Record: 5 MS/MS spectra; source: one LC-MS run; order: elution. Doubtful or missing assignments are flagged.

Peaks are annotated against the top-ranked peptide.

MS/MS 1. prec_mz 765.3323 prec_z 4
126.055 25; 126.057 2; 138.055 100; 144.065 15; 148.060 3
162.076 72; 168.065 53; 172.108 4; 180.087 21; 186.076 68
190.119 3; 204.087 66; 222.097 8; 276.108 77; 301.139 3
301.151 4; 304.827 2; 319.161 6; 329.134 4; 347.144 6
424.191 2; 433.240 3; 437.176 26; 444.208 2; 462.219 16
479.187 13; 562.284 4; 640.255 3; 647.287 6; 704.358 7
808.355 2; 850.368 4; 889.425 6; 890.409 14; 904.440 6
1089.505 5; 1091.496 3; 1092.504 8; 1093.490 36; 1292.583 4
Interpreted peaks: none made
Top candidate: no reliable match

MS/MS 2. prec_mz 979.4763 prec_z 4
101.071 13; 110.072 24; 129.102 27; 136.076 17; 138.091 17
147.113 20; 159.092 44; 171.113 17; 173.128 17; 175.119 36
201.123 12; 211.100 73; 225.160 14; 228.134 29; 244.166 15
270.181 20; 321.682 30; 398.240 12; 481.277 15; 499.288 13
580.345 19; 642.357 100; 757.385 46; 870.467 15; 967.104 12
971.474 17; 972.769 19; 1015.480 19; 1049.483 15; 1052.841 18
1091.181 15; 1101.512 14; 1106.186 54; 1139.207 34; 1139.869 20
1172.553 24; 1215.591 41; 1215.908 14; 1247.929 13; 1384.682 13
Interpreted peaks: 175.12 -> y1 +R; 642.36 -> y5; 321.68 -> y5++; 757.39 -> y6 +D; 870.47 -> y7 +L; 1215.91 -> y32+++; 171.11 -> b2 +LG; 270.18 -> b3 +V; 398.24 -> b4 +Q; 499.29 -> b5 +T; 481.28 -> b5-H2O; 580.35 -> b6-H2O; 101.07 -> Imm-Q; 110.07 -> Imm-H; 136.08 -> Imm-Y
Top candidate: LGVQTVAVDSYEHAPAM[Oxidation]QVAHNSYVVDM[Oxidation]LDPEQIR
Estimated probability: 0.40
Other candidates: LGVQTVAVDSYEHAPAM[Oxidation]QVAH[Oxidation]NSYVVDMLDPEQIR (0.05); LGVQTVAVDSYEH[Oxidation]APAM[Oxidation]QVAHNSYVVDMLDPEQIR (0.05); LGVQTVAVDSYEHAP[Oxidation]AM[Oxidation]QVAHNSYVVDMLDPEQIR (0.05)

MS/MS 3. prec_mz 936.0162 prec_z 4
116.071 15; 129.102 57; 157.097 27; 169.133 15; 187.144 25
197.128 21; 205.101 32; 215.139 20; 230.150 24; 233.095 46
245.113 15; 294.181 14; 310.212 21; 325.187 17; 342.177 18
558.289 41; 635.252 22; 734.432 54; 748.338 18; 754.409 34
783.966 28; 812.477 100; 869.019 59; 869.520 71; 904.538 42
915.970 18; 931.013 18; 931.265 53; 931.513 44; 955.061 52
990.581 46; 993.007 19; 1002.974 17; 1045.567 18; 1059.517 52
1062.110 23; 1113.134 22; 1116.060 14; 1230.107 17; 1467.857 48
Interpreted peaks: 558.29 -> y5; 754.41 -> y7 +PV; 1045.57 -> y9 +YK; 1467.86 -> y13; 734.43 -> y13++; 783.97 -> y14++ +V; 812.48 -> y15++ +G; 869.02 -> y16++ +I; 904.54 -> y17++ +A; 955.06 -> y18++ +T; 990.58 -> y19++ +A; 215.14 -> b2 +IT; 635.25 -> b5 +DC[+71.0371]M; 748.34 -> b6 +I; 129.10 -> y1-H2O; 197.13 -> b2-H2O; 187.14 -> a2; 931.51 -> precursor-H2O++++; 157.10 -> int GV; 230.15 -> int TK; 294.18 -> int PVP; 310.21 -> int PVI; 869.52 -> y16++ isotope
Top candidate: ITDC[+71.0371]MITKP[+15.9949]GGITLTEATAIGVPVILYKPVPGQEK
Estimated probability: 0.80
Other candidates: ITDC[+71.0371]M[+15.9949]ITKPGGITLTEATAIGVPVILYKPVPGQEK (0.10)

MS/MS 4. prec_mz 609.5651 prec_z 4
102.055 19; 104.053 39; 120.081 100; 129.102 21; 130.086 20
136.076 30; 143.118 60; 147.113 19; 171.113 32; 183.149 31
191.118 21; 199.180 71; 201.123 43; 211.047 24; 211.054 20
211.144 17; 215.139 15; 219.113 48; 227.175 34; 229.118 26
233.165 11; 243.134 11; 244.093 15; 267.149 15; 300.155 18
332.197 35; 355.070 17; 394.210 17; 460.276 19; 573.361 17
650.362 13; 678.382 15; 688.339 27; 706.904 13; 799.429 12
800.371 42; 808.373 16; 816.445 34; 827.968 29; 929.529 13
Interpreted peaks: 147.11 -> y1 +K; 460.28 -> y4 +DVV; 573.36 -> y5 +I; 816.45 -> y7 +DQ; 929.53 -> y8 +L; 219.11 -> b2 +FA; 332.20 -> b3 +L; 688.34 -> b12++; 129.10 -> y1-H2O; 130.09 -> y1-NH3; 191.12 -> a2; 102.06 -> Imm-E; 104.05 -> Imm-M; 120.08 -> Imm-F
Top candidate: FALIDESKVDQEMLDQIDVVK
Estimated probability: 0.90
Other candidates: none

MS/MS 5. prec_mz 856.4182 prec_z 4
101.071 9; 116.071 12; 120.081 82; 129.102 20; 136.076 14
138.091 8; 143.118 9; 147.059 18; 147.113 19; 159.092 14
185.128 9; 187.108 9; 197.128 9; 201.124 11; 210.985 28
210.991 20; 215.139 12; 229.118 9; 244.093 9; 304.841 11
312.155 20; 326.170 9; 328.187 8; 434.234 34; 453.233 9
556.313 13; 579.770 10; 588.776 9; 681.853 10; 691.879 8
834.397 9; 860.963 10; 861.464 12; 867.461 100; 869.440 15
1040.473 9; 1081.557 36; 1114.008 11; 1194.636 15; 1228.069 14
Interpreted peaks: 147.11 -> y1 +K; 197.13 -> y3++ +FV; 556.31 -> y4 +Y; 867.46 -> y7 +PVD; 434.23 -> y7++; 1081.56 -> y9 +DV; 1194.64 -> y10 +L; 588.78 -> b11++; 129.10 -> y1-H2O; 579.77 -> b11-H2O++; 201.12 -> int TV; 229.12 -> int VE; 244.09 -> int EN; 312.16 -> int DVP; 328.19 -> int LDV; 101.07 -> Imm-Q; 120.08 -> Imm-F; 136.08 -> Imm-Y
Top candidate: INHSYAFGGTQM[Oxidation]TVDTVENFLDVPVDYFVK
Estimated probability: 0.60
Other candidates: none

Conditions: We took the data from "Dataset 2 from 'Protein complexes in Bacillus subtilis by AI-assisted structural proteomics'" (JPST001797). Taxonomy: Bacillus subtilis subsp. subtilis str. 168. Whole-cell crosslinking mass spectrometry maps protein-protein interactions in Bacillus subtilis. Cells were crosslinked in suspension with the cleavable crosslinker DSSO, lysed, and this dataset covers the cell debris (insoluble) proteome, digested, enriched and fractionated by strong cation exchange and peptide size exclusion chromatography. Interactions were used to validate AlphaFold-Multimer structural models. Sample conditions: strain: 168; material: cell debris (insoluble fraction); treatment: in-cell crosslinking with DSSO; fraction: SCX 5. Enzymatic digestion was performed using trypsin. Acquired on Q Exactive HF.